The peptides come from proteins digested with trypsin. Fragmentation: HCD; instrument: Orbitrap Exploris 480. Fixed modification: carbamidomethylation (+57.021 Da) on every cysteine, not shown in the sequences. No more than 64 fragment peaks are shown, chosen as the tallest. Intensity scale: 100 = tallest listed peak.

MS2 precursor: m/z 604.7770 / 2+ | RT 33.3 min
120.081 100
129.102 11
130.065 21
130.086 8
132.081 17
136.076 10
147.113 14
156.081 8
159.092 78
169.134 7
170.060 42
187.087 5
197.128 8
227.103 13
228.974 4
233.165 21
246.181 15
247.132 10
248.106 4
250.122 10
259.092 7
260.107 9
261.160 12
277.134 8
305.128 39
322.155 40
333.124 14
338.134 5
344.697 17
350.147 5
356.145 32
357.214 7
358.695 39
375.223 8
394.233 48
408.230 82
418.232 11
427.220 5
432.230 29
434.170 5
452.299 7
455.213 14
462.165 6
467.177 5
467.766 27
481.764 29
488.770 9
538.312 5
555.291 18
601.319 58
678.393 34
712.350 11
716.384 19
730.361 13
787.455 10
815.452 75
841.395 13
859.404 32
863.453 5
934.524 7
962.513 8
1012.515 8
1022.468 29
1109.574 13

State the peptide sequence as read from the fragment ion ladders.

Precursor record: m/z 604.7770 | charge 2+ | neutral mass 1207.539 Da.

Start at 19.018 (water plus a proton) and follow the y series from the C-terminus:
y1 147.113: +128.095 = K
y2 246.181: +99.068 = V
y3 375.223: +129.042 = E
y5 601.319: +226.096 = a mass that would fit E + P
y6 730.361: +129.042 = E
y7 859.404: +129.043 = E
y8 1022.468: +163.064 = Y
Difference between MH+ and the last y ion: 186.08 = W

What the steps support is WYEE[gap 226.096]EVK; they leave the rest open.

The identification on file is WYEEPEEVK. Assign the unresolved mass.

The gap of 226.096 is PE, calculated 226.095.
Calculated mass 1207.540 Da; observed 1207.539 Da.

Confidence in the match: firm
Fragment assignments: imm(W) (159.092); y5+ (601.319); a2+ (322.155); internal-EEP (356.145); y7+ (859.404); y8+ (1022.468); y2+ (246.181); internal-PEEV (455.213); y1+ (147.113); y7-H2O+ (841.395); y6+ (730.361); y6-H2O+ (712.350); y1-H2O+ (129.102); imm(Y) (136.076); y1-NH3+ (130.086); y3+ (375.223); y3-H2O+ (357.214); b2+ (350.147); internal-EEP-H2O (338.134)